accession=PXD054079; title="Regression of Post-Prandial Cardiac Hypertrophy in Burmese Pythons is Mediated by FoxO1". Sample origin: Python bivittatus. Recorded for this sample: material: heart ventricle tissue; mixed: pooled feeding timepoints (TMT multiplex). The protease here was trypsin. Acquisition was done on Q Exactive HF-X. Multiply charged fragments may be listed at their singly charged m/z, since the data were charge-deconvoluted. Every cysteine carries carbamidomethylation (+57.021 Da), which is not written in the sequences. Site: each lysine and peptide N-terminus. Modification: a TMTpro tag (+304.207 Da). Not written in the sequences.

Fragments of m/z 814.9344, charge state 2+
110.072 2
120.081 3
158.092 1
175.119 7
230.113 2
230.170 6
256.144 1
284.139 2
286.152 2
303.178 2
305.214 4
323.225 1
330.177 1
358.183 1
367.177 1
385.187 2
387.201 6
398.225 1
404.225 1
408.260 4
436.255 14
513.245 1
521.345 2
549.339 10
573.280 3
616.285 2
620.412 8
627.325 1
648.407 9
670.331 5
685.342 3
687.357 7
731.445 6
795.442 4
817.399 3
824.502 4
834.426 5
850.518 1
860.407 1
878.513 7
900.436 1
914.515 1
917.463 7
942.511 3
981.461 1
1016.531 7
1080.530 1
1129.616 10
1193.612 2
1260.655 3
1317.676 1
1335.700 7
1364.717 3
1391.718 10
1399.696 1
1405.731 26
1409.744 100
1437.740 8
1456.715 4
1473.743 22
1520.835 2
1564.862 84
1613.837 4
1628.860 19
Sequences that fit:
1. MLVM(+15.99)FPWTQR	99%
Modifications: oxidation on M4
Calculated mass: 1627.8539 Da
Precursor error: +0.2 ppm
Explained intensity: 35%
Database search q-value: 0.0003
Protein: Hemoglobin subunit beta-2-like (LOC103064415, A0A9F2WLS5)
Residues: 32-41
Taxon: Python bivittatus
Observed mass: 1627.854 Da
Residues the ladder does not order: P6-W7
Matched peaks: 120.081 = imm F | 158.092 = y1-NH3 | 175.119 = y1 | 286.152 = y2-NH3 | 303.178 = y2 | 305.214 = intact tag | 367.177 = int. PWT-H2O | 385.187 = int. PWT | 387.201 = y3-NH3 | 404.225 = y3 | 408.260 = a1 | 436.255 = b1 | 513.245 = int. PWTQ | 521.345 = a2 | 549.339 = b2 | 573.280 = y4-NH3 | 620.412 = a3 | 648.407 = b3 | 670.331 = y5-NH3 | 687.357 = y5 | 731.445 = b4-CH4SO | 795.442 = b4 | 817.399 = y6-NH3 | 834.426 = y6 | 878.513 = b5-CH4SO | 914.515 = a5 | 917.463 = y7-CH4SO | 942.511 = b5 | 981.461 = y7 | 1016.531 = y8-CH4SO | 1080.530 = y8 | 1129.616 = y9-CH4SO | 1193.612 = y9 | 1628.860 = precursor